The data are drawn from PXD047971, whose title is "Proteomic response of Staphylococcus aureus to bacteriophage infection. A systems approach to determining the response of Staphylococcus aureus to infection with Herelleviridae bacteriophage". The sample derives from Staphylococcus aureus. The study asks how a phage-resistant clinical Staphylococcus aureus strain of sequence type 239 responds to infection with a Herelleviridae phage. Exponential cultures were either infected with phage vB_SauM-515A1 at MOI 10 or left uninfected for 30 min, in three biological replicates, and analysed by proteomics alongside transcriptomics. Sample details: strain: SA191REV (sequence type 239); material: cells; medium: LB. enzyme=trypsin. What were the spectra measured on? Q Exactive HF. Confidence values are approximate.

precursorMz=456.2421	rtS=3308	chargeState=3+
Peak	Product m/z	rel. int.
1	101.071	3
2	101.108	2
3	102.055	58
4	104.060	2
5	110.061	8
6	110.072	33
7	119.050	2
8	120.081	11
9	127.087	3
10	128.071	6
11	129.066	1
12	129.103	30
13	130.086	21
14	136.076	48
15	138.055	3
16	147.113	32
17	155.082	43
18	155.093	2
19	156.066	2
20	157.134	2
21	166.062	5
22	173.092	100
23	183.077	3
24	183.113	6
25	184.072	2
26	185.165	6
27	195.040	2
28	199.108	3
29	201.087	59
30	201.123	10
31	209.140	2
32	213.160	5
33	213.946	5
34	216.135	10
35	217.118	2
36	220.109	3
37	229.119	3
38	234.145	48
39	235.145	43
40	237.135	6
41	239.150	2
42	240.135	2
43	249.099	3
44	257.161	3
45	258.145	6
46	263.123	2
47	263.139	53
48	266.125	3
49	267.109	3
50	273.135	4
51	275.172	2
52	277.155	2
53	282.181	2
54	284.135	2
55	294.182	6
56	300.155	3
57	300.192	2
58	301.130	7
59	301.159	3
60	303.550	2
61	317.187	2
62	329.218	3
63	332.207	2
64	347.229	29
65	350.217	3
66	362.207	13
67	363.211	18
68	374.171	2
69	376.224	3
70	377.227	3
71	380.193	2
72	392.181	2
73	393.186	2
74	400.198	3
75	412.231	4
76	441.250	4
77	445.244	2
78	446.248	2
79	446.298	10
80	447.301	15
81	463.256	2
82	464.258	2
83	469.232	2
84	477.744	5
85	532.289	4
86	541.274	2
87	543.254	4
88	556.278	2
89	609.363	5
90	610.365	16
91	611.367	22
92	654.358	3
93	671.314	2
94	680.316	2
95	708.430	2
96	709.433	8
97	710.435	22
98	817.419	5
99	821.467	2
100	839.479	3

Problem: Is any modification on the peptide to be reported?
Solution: No.

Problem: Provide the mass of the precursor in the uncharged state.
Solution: The neutral mass is 1365.704 Da, from (m/z − 1.00728) × 3.

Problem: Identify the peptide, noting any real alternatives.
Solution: EALVHYLEHQK
Probability: 99%

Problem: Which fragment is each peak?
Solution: a2 = 173.092, b2 = 201.087, a1 = 102.055, Y immonium = 136.076, H immonium = 110.072, y1 = 147.113, y1-H2O = 129.103, y1-NH3 = 130.086, y2-NH3 = 258.145, y6 = 817.419, y7++ = 477.744, y3 = 412.231, b5-H2O = 532.289, int. HYLE = 543.254, y2-H2O = 257.161, y5 = 654.358, int. LVH = 350.217, b2-H2O = 183.077, int. VHY = 400.198, Q immonium = 101.071, y2 = 275.172, y4 = 541.274, K immonium = 101.108, y7-NH3++ = 469.232, int. LEH = 380.193
Probably co-isolated: AEVYVLSK (2+), giving y2 = 234.145, b3 = 300.155, y3 = 347.229, y4 = 446.298, y5 = 609.363, y6 = 708.430